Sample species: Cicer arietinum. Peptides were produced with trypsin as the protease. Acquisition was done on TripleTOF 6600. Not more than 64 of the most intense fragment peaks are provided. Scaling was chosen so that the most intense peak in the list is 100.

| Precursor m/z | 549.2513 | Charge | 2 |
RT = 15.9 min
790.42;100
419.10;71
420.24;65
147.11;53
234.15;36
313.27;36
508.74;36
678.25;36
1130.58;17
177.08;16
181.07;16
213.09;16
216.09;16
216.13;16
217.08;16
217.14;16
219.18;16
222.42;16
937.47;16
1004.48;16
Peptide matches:
* C(+57.02)M(+15.99)QIESVSK (confidence 0.98)
Elemental formula: C43H76N12O17S2
Explained intensity: 63%
Cleavages seen: 5 of 8
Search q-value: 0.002
Protein match: Glutathione S-transferase (LOC101515160, A0A0X9LEN0)
Location: 189-197
Species: Cicer arietinum
Residues whose order the peaks leave open: Q3-E5, S6-V7
Ions assigned:
m/z 147.11: y1
m/z 216.13: y2-H2O
m/z 234.15: y2
m/z 419.10: b3-NH3
m/z 420.24: y4
m/z 678.25: b5
m/z 790.42: y7
m/z 937.47: y8